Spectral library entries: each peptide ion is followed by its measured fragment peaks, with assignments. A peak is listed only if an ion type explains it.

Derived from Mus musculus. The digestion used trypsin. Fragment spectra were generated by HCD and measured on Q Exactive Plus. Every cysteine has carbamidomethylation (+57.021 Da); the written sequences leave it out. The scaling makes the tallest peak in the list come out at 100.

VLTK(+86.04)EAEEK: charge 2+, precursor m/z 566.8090
102.05	6	immonium E
129.10	54	y1-H2O
130.09	12	y1-NH3
147.11	24	y1
185.17	98	a2
201.09	6	EA internal
213.16	33	b2
258.15	20	y2-H2O
276.16	22	y2
298.18	8	TK(+86.04)-H2O internal
314.21	6	b3
316.19	10	TK(+86.04) internal
344.18	8	K(+86.04)E internal
387.19	9	y3-H2O
405.20	8	y3
415.22	6	K(+86.04)EA internal
445.23	16	TK(+86.04)E internal
460.73	8	y7²⁺
476.24	26	y4
508.27	10	y8-H2O²⁺
587.27	9	y5-H2O
605.28	48	y5
819.41	30	y6
902.45	15	y7-H2O
920.46	100	y7
1033.54	20	y8
Assignment confidence: strong

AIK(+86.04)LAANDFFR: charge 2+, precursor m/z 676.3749
120.08	7	immonium F
157.13	39	a2
158.09	3	y1-NH3
175.12	17	y1
185.13	9	b2
230.08	2	ND internal
267.15	2	FF-CO internal
295.14	2	FF internal
300.23	30	IK(+86.04)-CO internal
301.11	5	AND internal
322.19	4	y2
328.22	10	IK(+86.04) internal
371.27	2	a3
372.15	4	AAND internal
377.15	2	NDF internal
381.25	5	b3-H2O
399.26	45	b3
448.18	2	ANDF internal
452.23	3	y3-NH3
469.25	25	y3
512.35	2	b4
567.26	2	y4-NH3
584.29	5	y4
681.30	3	y5-NH3
698.33	12	y5
752.34	2	y6-NH3
769.36	34	y6
822.40	2	y7-H2O
823.38	6	y7-NH3
840.40	100	y7
936.46	4	y8-NH3
953.49	93	y8
1167.62	32	y9
Assignment confidence: strong